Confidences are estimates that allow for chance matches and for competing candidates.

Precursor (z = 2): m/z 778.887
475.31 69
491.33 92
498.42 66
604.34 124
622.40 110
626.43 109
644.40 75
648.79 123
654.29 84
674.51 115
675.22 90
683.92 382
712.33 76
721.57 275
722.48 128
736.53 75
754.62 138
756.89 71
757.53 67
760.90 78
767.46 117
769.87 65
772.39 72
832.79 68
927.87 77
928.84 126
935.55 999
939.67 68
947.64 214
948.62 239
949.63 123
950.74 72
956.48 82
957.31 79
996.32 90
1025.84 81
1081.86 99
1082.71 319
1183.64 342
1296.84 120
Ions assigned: 475.31 [b4], 604.34 [b5-H2O], 622.40 [b5], 648.79 [y11++], 675.22 [y6], 757.53 [a6], 767.46 [b6-H2O], 769.87 [prec-H2O++], 772.39 [y7], 935.55 [y8], 1082.71 [y9], 1183.64 [y10], 1296.84 [y11]
Top hit: MEITFYPLTDAQK, probability 0.99
PTMs: none | Monoisotopic mass: 1555.7592 Da | Explained intensity: 45% | Bond coverage: 6 of 12 | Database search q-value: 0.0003 | From protein: Surfactin synthase subunit 1 (srfAA, P27206) | Species: Bacillus subtilis | Measured neutral mass: 1555.759 Da

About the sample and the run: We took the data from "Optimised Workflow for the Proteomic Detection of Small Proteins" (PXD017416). Origin (species): Bacillus subtilis subsp. subtilis str. 168. Protease: trypsin. Peptide fragmentation: CID. The fragment scans are low resolution (about ±0.5 m/z).